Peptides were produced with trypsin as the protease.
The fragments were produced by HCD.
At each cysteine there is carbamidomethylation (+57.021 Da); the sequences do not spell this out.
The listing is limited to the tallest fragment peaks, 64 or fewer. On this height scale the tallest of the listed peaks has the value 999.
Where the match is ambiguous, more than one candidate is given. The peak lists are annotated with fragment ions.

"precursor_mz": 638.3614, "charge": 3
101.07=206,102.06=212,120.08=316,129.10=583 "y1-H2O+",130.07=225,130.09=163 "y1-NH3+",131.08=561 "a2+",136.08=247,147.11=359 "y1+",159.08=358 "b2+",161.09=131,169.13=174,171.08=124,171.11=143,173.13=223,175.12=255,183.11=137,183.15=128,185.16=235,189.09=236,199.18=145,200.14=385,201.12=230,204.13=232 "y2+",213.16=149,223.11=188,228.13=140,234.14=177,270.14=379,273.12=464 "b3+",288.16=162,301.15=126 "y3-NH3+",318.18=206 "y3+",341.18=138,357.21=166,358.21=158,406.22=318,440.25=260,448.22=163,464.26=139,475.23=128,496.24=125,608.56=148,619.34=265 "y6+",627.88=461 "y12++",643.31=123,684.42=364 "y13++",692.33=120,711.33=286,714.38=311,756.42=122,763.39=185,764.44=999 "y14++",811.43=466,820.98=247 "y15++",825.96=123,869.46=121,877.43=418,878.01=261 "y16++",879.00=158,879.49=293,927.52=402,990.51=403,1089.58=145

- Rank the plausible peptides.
  SANICIGRPVLLTSLNGK (99%)

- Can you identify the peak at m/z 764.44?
  m/z 764.44 = y14++; the last 14 residues (CIGRPVLLTSLNGK), charge 2+.

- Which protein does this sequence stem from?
  ATPase family gene 2 protein homolog A (AFG2A, Q8NB90), residues 77 to 94.

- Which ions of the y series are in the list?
  y1, y2, y3, y6, y12, y13, y14, y15 and y16.

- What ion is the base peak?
  At m/z 764.44: y14++, corresponding to the last 14 residues (CIGRPVLLTSLNGK), charge 2+.